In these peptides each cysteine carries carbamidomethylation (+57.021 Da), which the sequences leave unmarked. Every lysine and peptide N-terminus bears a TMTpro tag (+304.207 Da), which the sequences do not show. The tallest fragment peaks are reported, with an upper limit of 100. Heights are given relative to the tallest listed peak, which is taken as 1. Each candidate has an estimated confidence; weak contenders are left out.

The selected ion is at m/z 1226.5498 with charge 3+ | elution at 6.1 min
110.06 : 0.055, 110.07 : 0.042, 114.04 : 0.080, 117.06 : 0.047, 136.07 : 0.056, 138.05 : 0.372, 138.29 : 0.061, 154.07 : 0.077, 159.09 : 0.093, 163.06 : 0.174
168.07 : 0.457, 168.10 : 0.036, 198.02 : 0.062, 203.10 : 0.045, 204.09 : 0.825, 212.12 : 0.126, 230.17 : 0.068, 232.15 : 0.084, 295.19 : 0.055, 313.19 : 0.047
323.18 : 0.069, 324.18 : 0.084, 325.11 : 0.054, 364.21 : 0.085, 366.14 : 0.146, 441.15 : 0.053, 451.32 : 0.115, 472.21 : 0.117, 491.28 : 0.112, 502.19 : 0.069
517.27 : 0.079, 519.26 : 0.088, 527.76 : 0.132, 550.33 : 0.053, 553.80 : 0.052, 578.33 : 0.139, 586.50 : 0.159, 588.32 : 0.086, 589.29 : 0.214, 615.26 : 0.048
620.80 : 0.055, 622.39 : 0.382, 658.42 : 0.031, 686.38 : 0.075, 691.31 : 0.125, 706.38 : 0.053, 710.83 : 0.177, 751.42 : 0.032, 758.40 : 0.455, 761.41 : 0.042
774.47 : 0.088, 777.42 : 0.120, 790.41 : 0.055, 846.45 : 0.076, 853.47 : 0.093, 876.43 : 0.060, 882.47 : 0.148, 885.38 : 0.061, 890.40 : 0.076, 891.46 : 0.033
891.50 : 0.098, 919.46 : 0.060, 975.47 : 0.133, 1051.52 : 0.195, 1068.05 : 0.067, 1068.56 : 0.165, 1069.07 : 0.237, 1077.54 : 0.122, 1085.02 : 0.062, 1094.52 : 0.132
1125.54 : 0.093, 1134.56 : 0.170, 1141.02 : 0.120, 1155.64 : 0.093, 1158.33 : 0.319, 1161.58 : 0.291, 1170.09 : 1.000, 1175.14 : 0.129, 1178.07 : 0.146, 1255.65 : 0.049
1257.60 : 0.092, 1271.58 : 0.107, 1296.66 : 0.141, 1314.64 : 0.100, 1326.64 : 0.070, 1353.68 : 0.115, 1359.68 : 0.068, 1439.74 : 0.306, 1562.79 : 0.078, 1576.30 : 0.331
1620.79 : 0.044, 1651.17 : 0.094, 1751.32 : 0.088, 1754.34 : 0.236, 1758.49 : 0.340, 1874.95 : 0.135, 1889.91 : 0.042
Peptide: CIQAN[Glycan:HexNAc2Hex7]YSLMENGK at M+1 - probable
Chemical formula: C137[13C]14H248N22[15N]4O73S2
Monoisotopic mass: 3675.6286 Da
Share of listed intensity explained: 34%
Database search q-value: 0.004
Protein: Apolipoprotein D (APOD, P05090)
Position in protein: 61-73
Species: Homo sapiens
Observed mass: 3676.628 Da (M+1 peak)
Ion assignments: [(1170.09, "Y1 2+"), (204.09, "ox HexNAc"), (168.07, "ox HexNAc-2H2O"), (622.39, "y3"), (138.05, "ox HexNAc fragment"), (1069.07, "Y0 2+ 13C"), (1068.56, "Y0 2+"), (882.47, "y5"), (366.14, "ox HexHexNAc"), (578.33, "b2"), (777.42, "b4"), (451.32, "y1"), (1359.68, "y9"), (136.07, "Y immonium"), (550.33, "a2"), (706.38, "b3"), (313.19, "int. IQA"), (891.46, "b5"), (751.42, "y4")]

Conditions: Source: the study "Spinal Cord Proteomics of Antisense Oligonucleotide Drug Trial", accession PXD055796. The sample analysed here came from Homo sapiens. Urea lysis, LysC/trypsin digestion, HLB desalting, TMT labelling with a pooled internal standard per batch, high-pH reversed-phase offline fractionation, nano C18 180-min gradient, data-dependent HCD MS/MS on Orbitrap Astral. Recorded for this sample: run type: fraction series; material: spinal cord tissue; extract: high-pH reversed-phase peptide fraction; fraction: 86. Proteolysis was carried out with trypsin. The measurements used Orbitrap Astral as the mass spectrometer and HCD for fragmentation.